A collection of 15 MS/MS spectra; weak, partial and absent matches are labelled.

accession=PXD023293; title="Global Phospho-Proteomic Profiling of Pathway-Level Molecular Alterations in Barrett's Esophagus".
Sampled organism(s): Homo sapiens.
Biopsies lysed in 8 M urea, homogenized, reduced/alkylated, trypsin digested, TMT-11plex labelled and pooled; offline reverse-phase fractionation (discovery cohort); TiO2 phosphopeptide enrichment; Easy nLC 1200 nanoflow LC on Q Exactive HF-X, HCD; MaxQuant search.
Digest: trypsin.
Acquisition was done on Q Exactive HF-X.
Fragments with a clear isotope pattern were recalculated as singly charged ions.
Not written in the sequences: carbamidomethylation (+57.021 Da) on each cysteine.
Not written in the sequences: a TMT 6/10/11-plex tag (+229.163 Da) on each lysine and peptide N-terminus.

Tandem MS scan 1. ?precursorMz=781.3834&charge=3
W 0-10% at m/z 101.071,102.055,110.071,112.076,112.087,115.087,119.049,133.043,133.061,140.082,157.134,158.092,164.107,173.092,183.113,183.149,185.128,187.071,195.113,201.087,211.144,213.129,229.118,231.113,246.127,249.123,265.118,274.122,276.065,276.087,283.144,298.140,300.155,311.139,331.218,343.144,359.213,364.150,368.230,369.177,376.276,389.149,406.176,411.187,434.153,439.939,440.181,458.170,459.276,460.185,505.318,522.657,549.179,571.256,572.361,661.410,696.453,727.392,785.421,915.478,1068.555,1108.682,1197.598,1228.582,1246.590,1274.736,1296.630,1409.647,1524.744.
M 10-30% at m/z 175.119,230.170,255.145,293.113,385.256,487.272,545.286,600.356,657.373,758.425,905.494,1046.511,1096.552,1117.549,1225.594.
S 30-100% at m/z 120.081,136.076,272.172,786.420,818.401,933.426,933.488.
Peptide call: EQLGEFYEALDCLCIPR (0.99)
Modified residues: only the fixed ones
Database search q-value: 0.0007
Peak annotations: {"y1": 175.119, "y2": 272.172, "y3": 385.256, "y4": 545.286, "y6": 818.401, "y7": 933.426, "y8": 1046.511, "y9": 1117.549, "y10": 1246.590, "y11": 1409.647, "b1": 359.213, "b2": 487.272, "b3": 600.356, "b4": 657.373, "b5": 786.420, "b6": 933.488, "b7": 1096.552, "b8": 1225.594, "b9": 1296.630, "b11": 1524.744, "y1-NH3": 158.092, "y2-NH3": 255.145, "y3-NH3": 368.230, "y10-H2O": 1228.582, "b6-H2O": 915.478, "a1": 331.218, "a2": 459.276, "a3": 572.361, "a5": 758.425, "a6": 905.494, "a7": 1068.555, "a8": 1197.598, "internal AL-CO": 157.134, "internal EA-CO": 173.092, "internal IP-CO": 183.149, "internal AL": 185.128, "internal GE": 187.071, "internal EA": 201.087, "internal IP": 211.144, "internal LD": 229.118, "internal CL-CO": 246.127, "internal YE-CO": 265.118, "internal CL": 274.122, "internal DC": 276.065, "internal FY-CO": 283.144, "internal YE": 293.113, "internal LGE": 300.155, "internal FY": 311.139, "internal YEA": 364.150, "internal LDC": 389.149, "internal CLC": 434.153, "internal EFY": 440.181, "internal ALDC": 460.185, "internal DCLC": 549.179, "imm(Q)": 101.071, "imm(E)": 102.055, "imm(R-NH3)": 112.087, "imm(F)": 120.081, "imm(C(cam))": 133.043, "imm(Y)": 136.076, "cleaved tag": 230.170}

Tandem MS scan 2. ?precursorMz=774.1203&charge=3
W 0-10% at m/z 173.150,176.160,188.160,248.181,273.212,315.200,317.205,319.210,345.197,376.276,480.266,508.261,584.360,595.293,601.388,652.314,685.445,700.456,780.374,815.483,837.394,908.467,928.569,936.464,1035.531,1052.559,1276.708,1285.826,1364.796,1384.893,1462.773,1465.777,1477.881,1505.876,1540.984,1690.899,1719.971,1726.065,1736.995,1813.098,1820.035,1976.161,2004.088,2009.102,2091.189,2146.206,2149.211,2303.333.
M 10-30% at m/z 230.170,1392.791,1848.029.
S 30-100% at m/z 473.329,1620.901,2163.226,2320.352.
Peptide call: DYSGQGVVKLDVQPK (0.99)
Modified residues: only the fixed ones
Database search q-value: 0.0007
Peak annotations: {"y1": 376.276, "y2": 473.329, "y3": 601.388, "y4": 700.456, "y5": 815.483, "y6": 928.569, "y7": 1285.826, "y8": 1384.893, "y10": 1540.984, "y12": 1726.065, "y13": 1813.098, "y14": 1976.161, "b1": 345.197, "b2": 508.261, "b3": 595.293, "b4": 652.314, "b5": 780.374, "b6": 837.394, "b7": 936.464, "b8": 1035.531, "b9": 1392.791, "b10": 1505.876, "b11": 1620.901, "b12": 1719.971, "b13": 1848.029, "y3-NH3": 584.360, "a1": 317.205, "a2": 480.266, "a7": 908.467, "a9": 1364.796, "a10": 1477.881, "a13": 1820.035, "p": 2320.352, "internal VKLD": 685.445, "cleaved tag": 230.170}

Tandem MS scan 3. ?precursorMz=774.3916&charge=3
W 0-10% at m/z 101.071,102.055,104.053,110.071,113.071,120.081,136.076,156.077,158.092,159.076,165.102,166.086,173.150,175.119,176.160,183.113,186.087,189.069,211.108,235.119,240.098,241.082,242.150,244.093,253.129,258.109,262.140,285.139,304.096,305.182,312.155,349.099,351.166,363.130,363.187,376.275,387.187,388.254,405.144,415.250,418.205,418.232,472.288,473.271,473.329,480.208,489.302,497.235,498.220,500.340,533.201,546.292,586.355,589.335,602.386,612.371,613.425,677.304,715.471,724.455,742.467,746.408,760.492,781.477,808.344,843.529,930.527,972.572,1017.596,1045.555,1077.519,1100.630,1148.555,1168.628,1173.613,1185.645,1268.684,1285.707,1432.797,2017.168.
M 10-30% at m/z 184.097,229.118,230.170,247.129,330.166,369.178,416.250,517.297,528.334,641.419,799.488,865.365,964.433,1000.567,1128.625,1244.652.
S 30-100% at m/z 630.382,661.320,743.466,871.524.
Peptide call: GQLITGMDQALVGMCVNER (0.99)
Modified residues: only the fixed ones
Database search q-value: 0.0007
Peak annotations: {"y1": 175.119, "y3": 418.205, "y5": 677.304, "y6": 808.344, "y7": 865.365, "y8": 964.433, "y9": 1077.519, "y10": 1148.555, "b2": 415.250, "b3": 528.334, "b4": 641.419, "b5": 742.467, "b6": 799.488, "b7": 930.527, "b8": 1045.555, "b9": 1173.613, "b10": 1244.652, "y1-NH3": 158.092, "b5-H2O": 724.455, "b6-H2O": 781.477, "a3": 500.340, "a4": 613.425, "internal GMD": 304.096, "internal GMC": 349.099, "internal TGMD": 405.144, "imm(Q)": 101.071, "imm(E)": 102.055, "imm(M)": 104.053, "cleaved tag": 230.170}

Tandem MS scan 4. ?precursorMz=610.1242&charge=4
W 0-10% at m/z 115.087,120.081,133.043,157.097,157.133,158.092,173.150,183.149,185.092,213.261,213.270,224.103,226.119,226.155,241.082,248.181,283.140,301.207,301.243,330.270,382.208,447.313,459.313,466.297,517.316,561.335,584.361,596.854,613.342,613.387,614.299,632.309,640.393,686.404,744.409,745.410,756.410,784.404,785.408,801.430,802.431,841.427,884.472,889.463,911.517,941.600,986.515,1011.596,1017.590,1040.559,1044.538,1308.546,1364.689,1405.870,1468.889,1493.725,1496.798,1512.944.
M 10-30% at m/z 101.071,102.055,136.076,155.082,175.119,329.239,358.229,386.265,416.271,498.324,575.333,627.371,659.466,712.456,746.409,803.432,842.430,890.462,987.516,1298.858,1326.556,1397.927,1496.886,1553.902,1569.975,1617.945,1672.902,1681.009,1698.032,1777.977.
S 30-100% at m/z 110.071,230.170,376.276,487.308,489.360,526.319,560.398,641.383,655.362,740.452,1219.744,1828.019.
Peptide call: VSAPGVQGDVKGPQVALK (0.99)
Modified residues: only the fixed ones
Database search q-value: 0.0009
Peak annotations: {"y1": 376.276, "y2": 489.360, "y3": 560.398, "y4": 659.466, "y7": 941.600, "y8": 1298.858, "y9": 1397.927, "y10": 1512.944, "y11": 1569.975, "y12": 1698.032, "b1": 329.239, "b2": 416.271, "b3": 487.308, "b4": 584.361, "b5": 641.383, "b6": 740.452, "b9": 1040.559, "b11": 1496.886, "b12": 1553.902, "y12-NH3": 1681.009, "a1": 301.243, "a3": 459.313, "a5": 613.387, "a6": 712.456, "a11": 1468.889, "internal APG": 226.119, "internal GPQ": 283.140, "internal PGVQ": 382.208, "imm(Q)": 101.071, "cleaved tag": 230.170}

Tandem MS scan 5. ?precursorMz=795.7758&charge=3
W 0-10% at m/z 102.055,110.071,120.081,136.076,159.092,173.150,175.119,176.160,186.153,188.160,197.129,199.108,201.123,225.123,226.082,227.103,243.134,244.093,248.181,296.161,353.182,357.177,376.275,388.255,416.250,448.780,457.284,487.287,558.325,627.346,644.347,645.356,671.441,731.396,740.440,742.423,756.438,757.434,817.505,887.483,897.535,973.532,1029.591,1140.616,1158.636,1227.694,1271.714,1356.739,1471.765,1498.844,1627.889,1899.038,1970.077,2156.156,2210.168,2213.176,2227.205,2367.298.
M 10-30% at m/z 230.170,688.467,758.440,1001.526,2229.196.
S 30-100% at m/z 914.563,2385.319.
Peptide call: WAASLENLLEDPEGVKR (0.99)
Modified residues: only the fixed ones
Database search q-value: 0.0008
Peak annotations: {"y1": 175.119, "y4": 688.467, "y5": 817.505, "y6": 914.563, "y7": 1029.591, "y8": 1158.636, "y9": 1271.714, "y11": 1498.844, "y12": 1627.889, "y15": 1899.038, "y16": 1970.077, "b1": 416.250, "b2": 487.287, "b3": 558.325, "b4": 645.356, "b5": 758.440, "b6": 887.483, "b7": 1001.526, "b9": 1227.694, "b10": 1356.739, "b11": 1471.765, "y4-NH3": 671.441, "y6-NH3": 897.535, "y6-H2O²⁺": 448.780, "y8-H2O": 1140.616, "b4-H2O": 627.346, "a1": 388.255, "a7": 973.532, "p": 2385.319, "internal PE-CO": 199.108, "internal SL": 201.123, "internal LE-H2O": 225.123, "internal EN-H2O": 226.082, "internal PE": 227.103, "internal LE": 243.134, "internal EN": 244.093, "internal LEN": 357.177, "imm(E)": 102.055, "imm(W)": 159.092, "cleaved tag": 230.170}

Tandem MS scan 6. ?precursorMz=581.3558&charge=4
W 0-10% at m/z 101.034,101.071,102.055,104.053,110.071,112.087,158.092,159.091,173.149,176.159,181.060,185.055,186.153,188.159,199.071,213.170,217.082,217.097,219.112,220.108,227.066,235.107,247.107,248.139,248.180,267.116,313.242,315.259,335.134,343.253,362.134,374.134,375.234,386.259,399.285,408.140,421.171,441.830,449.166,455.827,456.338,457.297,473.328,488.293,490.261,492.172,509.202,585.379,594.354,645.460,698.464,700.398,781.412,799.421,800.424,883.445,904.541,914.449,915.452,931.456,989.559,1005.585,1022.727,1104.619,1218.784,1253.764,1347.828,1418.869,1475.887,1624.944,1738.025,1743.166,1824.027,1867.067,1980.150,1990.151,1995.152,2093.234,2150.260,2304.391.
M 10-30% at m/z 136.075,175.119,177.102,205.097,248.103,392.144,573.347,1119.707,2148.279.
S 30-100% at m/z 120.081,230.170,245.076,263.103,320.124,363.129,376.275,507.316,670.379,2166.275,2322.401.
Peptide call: LIELYKEAGISKDR (0.90)
Modified residues: only the fixed ones
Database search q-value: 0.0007
Peak annotations: {"y1": 175.119, "y6": 904.541, "y7²⁺": 488.293, "y8": 1104.619, "y10": 1624.944, "y11": 1738.025, "y12": 1867.067, "y13": 1980.150, "b1": 343.253, "b2": 456.338, "b3": 585.379, "b4": 698.464, "b6": 1218.784, "b7": 1347.828, "b8": 1418.869, "b9": 1475.887, "b13": 2148.279, "y1-NH3": 158.092, "a1": 315.259, "p": 2322.401, "imm(E)": 102.055, "imm(R-NH3)": 112.087, "imm(Y)": 136.075, "cleaved tag": 230.170}

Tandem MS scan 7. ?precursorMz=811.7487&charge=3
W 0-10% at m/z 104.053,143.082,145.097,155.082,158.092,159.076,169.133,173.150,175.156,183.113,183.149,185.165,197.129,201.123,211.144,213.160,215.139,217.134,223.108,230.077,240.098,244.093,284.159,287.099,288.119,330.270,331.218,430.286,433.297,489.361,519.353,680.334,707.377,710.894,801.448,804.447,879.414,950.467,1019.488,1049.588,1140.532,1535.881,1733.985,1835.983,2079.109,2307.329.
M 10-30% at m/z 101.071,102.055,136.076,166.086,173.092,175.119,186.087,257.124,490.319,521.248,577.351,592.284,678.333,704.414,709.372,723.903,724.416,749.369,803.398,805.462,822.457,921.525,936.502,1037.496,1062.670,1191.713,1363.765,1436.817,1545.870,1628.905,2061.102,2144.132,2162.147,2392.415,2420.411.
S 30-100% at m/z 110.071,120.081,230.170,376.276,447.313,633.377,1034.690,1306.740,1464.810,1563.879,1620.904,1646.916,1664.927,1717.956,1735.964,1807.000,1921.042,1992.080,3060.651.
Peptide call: LTDEDFSPFGSGGGLFSGGK (0.90)
Modified residues: only the fixed ones
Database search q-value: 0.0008
Peak annotations: {"y1": 376.276, "y2": 433.297, "y3": 490.319, "y4": 577.351, "y5": 724.416, "b5": 803.398, "b6": 950.467, "b7": 1037.496, "b7-H2O": 1019.488, "imm(E)": 102.055, "imm(F)": 120.081, "cleaved tag": 230.170}

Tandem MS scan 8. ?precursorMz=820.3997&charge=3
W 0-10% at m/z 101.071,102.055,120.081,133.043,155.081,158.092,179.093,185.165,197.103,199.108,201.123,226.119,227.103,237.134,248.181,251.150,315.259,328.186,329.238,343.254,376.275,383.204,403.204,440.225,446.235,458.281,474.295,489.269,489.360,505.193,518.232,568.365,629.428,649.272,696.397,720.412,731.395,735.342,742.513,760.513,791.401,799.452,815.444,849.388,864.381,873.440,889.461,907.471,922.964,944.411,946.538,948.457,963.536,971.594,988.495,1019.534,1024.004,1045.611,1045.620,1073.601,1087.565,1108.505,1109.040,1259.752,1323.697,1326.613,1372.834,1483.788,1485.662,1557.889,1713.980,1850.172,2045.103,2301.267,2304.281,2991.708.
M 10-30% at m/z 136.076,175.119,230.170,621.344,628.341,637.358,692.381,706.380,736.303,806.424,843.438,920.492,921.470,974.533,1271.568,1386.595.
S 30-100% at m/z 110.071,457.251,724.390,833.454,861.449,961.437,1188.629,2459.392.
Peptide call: IMYSHLVDYFPEYDGPQR (0.99)
Modified residues: only the fixed ones
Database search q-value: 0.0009
Peak annotations: {"y1": 175.119, "y4": 457.251, "y6": 735.342, "y7": 864.381, "y8": 961.437, "y9": 1108.505, "y10": 1271.568, "y11": 1386.595, "y12": 1485.662, "b1": 343.254, "b2": 474.295, "b3": 637.358, "b4": 724.390, "b5": 861.449, "b6": 974.533, "b7": 1073.601, "b8": 1188.629, "y1-NH3": 158.092, "y3-NH3": 383.204, "y4-NH3": 440.225, "y8-NH3": 944.411, "b4-H2O": 706.380, "b5-H2O": 843.438, "a1": 315.259, "a4": 696.397, "a5": 833.454, "a6": 946.538, "a7": 1045.611, "internal GP": 155.081, "internal PE-CO": 199.108, "internal PQ": 226.119, "internal PE": 227.103, "internal HL": 251.150, "internal LVD": 328.186, "internal PEYD": 505.193, "imm(Q)": 101.071, "imm(E)": 102.055, "imm(H)": 110.071, "imm(F)": 120.081, "imm(Y)": 136.076, "cleaved tag": 230.170}

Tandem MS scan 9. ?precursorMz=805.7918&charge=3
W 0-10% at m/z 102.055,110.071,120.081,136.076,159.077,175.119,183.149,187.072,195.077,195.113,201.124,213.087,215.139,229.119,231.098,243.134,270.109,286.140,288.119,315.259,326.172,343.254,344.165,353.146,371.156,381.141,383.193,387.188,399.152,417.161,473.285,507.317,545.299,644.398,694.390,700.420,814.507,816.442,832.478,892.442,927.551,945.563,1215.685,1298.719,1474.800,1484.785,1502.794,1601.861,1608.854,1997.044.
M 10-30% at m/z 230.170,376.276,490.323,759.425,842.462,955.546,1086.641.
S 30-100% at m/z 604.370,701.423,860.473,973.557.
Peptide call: IFPGDTILETGEVIPPMK (0.99)
Modified residues: only the fixed ones
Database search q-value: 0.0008
Peak annotations: {"y1": 376.276, "y2": 507.317, "y3": 604.370, "y4": 701.423, "y5": 814.507, "b1": 343.254, "b2": 490.323, "b4": 644.398, "b5": 759.425, "b6": 860.473, "b7": 973.557, "b8": 1086.641, "b9": 1215.685, "b12": 1502.794, "b13": 1601.861, "b6-H2O": 842.462, "b7-H2O": 955.546, "b10-H2O": 1298.719, "b12-H2O": 1484.785, "a1": 315.259, "a6": 832.478, "a7": 945.563, "a12": 1474.800, "internal TG": 159.077, "internal GE": 187.072, "internal PP": 195.113, "internal EV-CO": 201.124, "internal ET-H2O": 213.087, "internal TI": 215.139, "internal EV": 229.119, "internal ET": 231.098, "internal LE": 243.134, "internal PGD": 270.109, "internal GEV": 286.140, "internal ETG": 288.119, "internal PGDT": 371.156, "internal GDTI": 387.188, "internal ETGE": 417.161, "imm(E)": 102.055, "imm(F)": 120.081, "cleaved tag": 230.170}

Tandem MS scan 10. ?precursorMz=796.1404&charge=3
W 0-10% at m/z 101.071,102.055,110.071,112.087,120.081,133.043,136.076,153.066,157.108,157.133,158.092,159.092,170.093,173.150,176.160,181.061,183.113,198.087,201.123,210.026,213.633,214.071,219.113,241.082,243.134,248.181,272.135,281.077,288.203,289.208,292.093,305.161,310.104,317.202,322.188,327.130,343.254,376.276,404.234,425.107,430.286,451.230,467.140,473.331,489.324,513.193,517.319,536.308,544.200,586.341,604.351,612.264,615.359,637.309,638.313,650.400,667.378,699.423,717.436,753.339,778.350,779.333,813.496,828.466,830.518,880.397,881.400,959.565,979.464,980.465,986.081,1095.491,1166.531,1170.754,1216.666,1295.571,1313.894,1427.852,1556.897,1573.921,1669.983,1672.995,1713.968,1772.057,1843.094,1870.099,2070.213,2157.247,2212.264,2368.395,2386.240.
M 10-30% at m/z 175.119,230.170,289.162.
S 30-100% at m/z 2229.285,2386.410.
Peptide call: SSISILEQEKVVAQQIR (0.99)
Modified residues: only the fixed ones
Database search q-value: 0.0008
Peak annotations: {"y1": 175.119, "y2": 288.203, "y5": 615.359, "y7": 813.496, "y8": 1170.754, "y9²⁺": 650.400, "y10": 1427.852, "y11": 1556.897, "y12": 1669.983, "y14": 1870.099, "y16": 2070.213, "b1": 317.202, "b2": 404.234, "b3": 517.319, "b4": 604.351, "b5": 717.436, "b6": 830.518, "b7": 959.565, "b9": 1216.666, "b10": 1573.921, "b11": 1672.995, "b12": 1772.057, "b13": 1843.094, "b14²⁺": 986.081, "y1-H2O": 157.108, "y1-NH3": 158.092, "b4-H2O": 586.341, "b5-H2O": 699.423, "a1": 289.208, "a3": 489.324, "p": 2386.410, "imm(Q)": 101.071, "imm(E)": 102.055, "imm(R-NH3)": 112.087, "cleaved tag": 230.170}

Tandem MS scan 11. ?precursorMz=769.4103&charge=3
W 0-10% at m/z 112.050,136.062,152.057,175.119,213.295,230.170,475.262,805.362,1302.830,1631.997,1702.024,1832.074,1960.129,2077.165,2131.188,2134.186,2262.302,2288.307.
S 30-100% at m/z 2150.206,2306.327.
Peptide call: VYKPCGPIQPATCNSR (0.60) / anything else (0.40)
Peak annotations: {"y1": 175.119, "y7": 805.362, "cleaved tag": 230.170}

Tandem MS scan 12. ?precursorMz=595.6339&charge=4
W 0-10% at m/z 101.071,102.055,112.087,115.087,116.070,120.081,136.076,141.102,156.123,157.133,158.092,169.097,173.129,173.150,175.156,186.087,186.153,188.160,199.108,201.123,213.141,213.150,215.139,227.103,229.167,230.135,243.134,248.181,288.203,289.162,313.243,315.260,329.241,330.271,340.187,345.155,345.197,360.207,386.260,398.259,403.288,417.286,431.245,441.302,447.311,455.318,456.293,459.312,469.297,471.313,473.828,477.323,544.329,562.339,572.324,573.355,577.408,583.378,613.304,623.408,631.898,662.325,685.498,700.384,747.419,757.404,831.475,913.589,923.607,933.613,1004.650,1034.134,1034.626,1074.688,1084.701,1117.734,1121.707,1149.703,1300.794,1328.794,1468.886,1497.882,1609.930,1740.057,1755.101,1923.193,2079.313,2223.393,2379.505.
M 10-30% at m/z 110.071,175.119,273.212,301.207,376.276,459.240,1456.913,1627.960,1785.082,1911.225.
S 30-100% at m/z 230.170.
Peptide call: APAPKPELIAAEKK (0.99)
Modified residues: only the fixed ones
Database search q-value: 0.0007
Peak annotations: {"y1": 376.276, "y4": 933.613, "y5": 1004.650, "y6": 1117.734, "y9": 1456.913, "y11": 1911.225, "y13": 2079.313, "b1": 301.207, "b2": 398.259, "b3": 469.297, "b5": 923.607, "b7": 1149.703, "b8²⁺": 631.898, "a1": 273.212, "a3": 441.302, "a7": 1121.707, "p": 2379.505, "imm(E)": 102.055, "cleaved tag": 230.170}

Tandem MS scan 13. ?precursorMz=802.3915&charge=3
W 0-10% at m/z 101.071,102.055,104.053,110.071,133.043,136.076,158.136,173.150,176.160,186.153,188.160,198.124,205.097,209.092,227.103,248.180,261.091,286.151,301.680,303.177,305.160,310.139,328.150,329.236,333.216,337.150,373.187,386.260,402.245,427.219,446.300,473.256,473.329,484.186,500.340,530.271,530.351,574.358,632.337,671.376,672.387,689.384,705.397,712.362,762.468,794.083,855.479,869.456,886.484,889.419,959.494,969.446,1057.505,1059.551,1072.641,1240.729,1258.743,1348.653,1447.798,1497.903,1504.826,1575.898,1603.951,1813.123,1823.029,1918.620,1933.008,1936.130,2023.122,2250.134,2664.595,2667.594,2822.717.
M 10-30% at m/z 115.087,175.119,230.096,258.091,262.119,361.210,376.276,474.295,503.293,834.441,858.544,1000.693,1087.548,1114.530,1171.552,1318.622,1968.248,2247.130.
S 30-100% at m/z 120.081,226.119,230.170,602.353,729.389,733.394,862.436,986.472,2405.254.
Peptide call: MIQMEPQFGGAPCPETVQR (0.99)
Modified residues: only the fixed ones
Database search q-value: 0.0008
Peak annotations: {"y1": 175.119, "y2": 303.177, "y3": 402.245, "y4": 503.293, "y5": 632.337, "y6": 729.389, "y7": 889.419, "y8": 986.472, "y9": 1057.505, "y10": 1114.530, "y11": 1171.552, "y12": 1318.622, "b1": 361.210, "b2": 474.295, "b3": 602.353, "b4": 733.394, "b5": 862.436, "b6": 959.494, "b7": 1087.548, "b10": 1348.653, "y2-NH3": 286.151, "y6-NH3": 712.362, "y8-NH3": 969.446, "a1": 333.216, "a2": 446.300, "a3": 574.358, "a4": 705.397, "a5": 834.441, "a7": 1059.551, "internal PQ-CO": 198.124, "internal FG": 205.097, "internal EP-H2O": 209.092, "internal PQ": 226.119, "internal EP": 227.103, "internal PC-CO": 230.096, "internal PC": 258.091, "internal ME": 261.091, "internal FGG": 262.119, "internal PET-H2O": 310.139, "internal PET": 328.150, "internal PQF": 373.187, "internal PETV": 427.219, "internal PCPE": 484.186, "imm(Q)": 101.071, "imm(E)": 102.055, "imm(M)": 104.053, "imm(F)": 120.081, "imm(C(cam))": 133.043, "cleaved tag": 230.170}

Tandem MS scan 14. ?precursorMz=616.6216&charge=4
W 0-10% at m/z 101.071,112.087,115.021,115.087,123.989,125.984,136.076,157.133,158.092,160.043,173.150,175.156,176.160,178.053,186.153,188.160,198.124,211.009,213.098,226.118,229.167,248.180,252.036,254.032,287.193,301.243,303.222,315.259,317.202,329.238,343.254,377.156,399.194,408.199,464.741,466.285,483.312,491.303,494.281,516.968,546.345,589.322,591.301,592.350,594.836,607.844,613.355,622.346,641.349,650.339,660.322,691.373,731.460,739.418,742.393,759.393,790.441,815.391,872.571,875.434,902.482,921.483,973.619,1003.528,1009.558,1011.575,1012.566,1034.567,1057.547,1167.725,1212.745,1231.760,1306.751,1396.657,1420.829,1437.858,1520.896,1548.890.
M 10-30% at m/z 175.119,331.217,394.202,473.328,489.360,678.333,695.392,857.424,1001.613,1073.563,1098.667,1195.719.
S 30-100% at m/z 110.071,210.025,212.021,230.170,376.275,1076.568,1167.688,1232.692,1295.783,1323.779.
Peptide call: RKEEPPQPQLANGALK (0.99)
Modified residues: only the fixed ones
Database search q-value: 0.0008
Peak annotations: {"y1": 376.275, "y2": 489.360, "y5": 731.460, "b3": 872.571, "b4": 1001.613, "b5": 1098.667, "b6": 1195.719, "b7": 1323.779, "b8": 1420.829, "b9": 1548.890, "b9³⁺": 516.968, "b7-NH3": 1306.751, "a4": 973.619, "a6": 1167.725, "a7": 1295.783, "a9": 1520.896, "imm(Q)": 101.071, "imm(R-NH3)": 112.087, "cleaved tag": 230.170}

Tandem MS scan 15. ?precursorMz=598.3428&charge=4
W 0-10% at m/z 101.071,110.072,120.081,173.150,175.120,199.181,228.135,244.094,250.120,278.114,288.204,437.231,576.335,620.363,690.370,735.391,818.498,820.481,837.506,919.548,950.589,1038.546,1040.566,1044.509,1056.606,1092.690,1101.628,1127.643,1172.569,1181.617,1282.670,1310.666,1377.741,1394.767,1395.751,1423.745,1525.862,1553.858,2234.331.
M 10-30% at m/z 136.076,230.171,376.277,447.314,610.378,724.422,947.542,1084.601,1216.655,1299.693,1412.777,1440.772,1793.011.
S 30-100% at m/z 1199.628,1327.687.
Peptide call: CKAEHDQLLLNYAK (0.99)
Modified residues: only the fixed ones
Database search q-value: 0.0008
Peak annotations: {"y1": 376.277, "y2": 447.314, "y3": 610.378, "y4": 724.422, "y5": 837.506, "y6": 950.589, "b3": 818.498, "b4": 947.542, "b5": 1084.601, "b6": 1199.628, "b7": 1327.687, "b8": 1440.772, "b9": 1553.858, "y5-NH3": 820.481, "b6-H2O": 1181.617, "b7-NH3": 1310.666, "b8-NH3": 1423.745, "a4": 919.548, "a5": 1056.606, "a7": 1299.693, "a8": 1412.777, "a9": 1525.862, "internal LN": 228.135, "internal DQ": 244.094, "internal NY-CO": 250.120, "internal NY": 278.114, "imm(Q)": 101.071, "imm(H)": 110.072, "imm(Y)": 136.076, "cleaved tag": 230.171}